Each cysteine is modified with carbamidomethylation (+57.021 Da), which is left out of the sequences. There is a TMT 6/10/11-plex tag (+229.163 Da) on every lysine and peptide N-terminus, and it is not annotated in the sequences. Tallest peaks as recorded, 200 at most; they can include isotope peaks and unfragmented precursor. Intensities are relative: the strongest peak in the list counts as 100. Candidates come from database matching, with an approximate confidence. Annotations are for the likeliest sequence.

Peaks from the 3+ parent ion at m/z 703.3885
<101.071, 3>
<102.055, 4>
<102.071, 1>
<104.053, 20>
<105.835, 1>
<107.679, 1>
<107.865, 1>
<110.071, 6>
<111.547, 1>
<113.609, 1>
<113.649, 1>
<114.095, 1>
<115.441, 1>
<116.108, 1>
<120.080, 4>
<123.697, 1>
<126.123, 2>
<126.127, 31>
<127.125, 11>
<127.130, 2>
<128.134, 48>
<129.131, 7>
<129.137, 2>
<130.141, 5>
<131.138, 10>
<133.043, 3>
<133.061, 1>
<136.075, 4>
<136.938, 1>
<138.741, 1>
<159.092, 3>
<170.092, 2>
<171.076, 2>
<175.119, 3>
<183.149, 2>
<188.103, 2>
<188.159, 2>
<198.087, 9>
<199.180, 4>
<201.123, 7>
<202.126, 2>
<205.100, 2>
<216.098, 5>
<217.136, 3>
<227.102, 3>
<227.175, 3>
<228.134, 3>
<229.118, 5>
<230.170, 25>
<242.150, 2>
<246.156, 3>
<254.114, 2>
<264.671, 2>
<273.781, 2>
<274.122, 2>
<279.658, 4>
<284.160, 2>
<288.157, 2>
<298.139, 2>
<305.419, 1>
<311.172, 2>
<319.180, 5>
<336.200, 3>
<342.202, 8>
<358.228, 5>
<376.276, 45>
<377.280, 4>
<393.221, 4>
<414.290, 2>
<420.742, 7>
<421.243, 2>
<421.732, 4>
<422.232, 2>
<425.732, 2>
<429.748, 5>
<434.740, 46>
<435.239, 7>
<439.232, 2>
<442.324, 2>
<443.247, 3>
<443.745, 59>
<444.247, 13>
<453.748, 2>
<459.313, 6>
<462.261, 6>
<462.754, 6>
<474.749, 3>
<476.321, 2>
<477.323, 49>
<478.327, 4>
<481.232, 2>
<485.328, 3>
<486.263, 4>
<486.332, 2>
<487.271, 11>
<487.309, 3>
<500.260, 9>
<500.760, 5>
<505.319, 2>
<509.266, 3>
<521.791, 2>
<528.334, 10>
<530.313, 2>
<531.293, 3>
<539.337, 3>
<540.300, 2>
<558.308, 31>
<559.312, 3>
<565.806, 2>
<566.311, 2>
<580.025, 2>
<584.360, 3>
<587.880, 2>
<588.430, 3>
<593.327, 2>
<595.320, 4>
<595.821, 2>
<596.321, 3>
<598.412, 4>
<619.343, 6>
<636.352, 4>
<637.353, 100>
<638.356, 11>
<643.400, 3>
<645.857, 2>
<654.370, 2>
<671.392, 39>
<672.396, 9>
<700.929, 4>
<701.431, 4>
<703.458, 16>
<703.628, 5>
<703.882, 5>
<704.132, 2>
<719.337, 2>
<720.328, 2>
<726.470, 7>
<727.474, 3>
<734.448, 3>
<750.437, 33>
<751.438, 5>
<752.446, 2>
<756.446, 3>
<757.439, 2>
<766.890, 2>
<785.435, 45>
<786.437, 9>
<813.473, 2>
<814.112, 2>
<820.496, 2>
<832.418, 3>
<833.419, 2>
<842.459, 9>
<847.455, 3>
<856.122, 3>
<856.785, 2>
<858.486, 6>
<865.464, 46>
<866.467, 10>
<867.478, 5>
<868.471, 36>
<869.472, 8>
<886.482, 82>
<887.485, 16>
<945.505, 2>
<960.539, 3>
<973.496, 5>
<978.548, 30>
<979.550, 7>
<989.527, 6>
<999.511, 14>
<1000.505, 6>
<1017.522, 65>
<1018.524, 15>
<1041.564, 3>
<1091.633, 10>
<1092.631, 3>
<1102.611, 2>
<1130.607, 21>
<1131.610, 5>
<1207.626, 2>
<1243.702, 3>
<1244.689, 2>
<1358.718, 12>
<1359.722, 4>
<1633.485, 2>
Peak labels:
376.276 → y1 +K
477.323 → y2 +T
637.353 → y3 +C
319.180 → y3++
750.437 → y4 +I
865.464 → y5 +D
978.548 → y6 +L
1091.633 → y7 +I
358.228 → b1 +Q
487.271 → b2 +E
558.308 → b3 +A
671.392 → b4 +L
785.435 → b5 +N
886.482 → b6 +T
1017.522 → b7 +M
1130.607 → b8 +I
1358.718 → b10 +LD
459.313 → y2-H2O
619.343 → y3-H2O
847.455 → y5-H2O
960.539 → y6-H2O
540.300 → b3-H2O
654.370 → b4-NH3
868.471 → b6-H2O
999.511 → b7-H2O
530.313 → a3
643.400 → a4
757.439 → a5
858.486 → a6
989.527 → a7
1102.611 → a8
188.103 → int NT-CO
198.087 → int NT-H2O
199.180 → int IL-CO
201.123 → int LD-CO
216.098 → int NT
227.175 → int IL
228.134 → int LN
229.118 → int LD
274.122 → int IC
342.202 → int ILD
101.071 → imm Q
102.055 → imm E
104.053 → imm M
133.043 → imm C(cam)
230.170 → intact tag
126.123 → tag reporter
126.127 → tag reporter
127.125 → tag reporter
127.130 → tag reporter
128.134 → tag reporter
129.131 → tag reporter
129.137 → tag reporter
130.141 → tag reporter
131.138 → tag reporter
202.126 → int LD-CO iso1
377.280 → y1 iso1
478.327 → y2 iso1
559.312 → b3 iso1
638.356 → y3 iso1
672.396 → b4 iso1
751.438 → y4 iso1
752.446 → y4 iso2
786.437 → b5 iso1
866.467 → y5 iso1
867.478 → y5 iso2
869.472 → b6-H2O iso1
887.485 → b6 iso1
979.550 → y6 iso1
1018.524 → b7 iso1
1092.631 → y7 iso1
1131.610 → b8 iso1
1359.722 → b10 iso1
Proposed sequence: QEALNTMILDICTK
How sure: 0.99
Could also be: n/a
Bond coverage: 13 of 13; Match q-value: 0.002; Protein's organism: Felis catus; Measured neutral mass: 2107.144 Da; Specificity: one end was not made by the enzyme; Order taken from the database: none

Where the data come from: Taxon: Felis catus. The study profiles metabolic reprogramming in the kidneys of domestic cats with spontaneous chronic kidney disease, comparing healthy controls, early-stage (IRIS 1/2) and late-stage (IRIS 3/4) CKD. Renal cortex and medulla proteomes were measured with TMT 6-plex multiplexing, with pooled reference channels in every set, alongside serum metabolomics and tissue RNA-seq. Conditions of this sample: material: kidney medulla. The protein sample was treated with trypsin for digestion. Measurements were performed with Orbitrap Fusion Lumos as the instrument.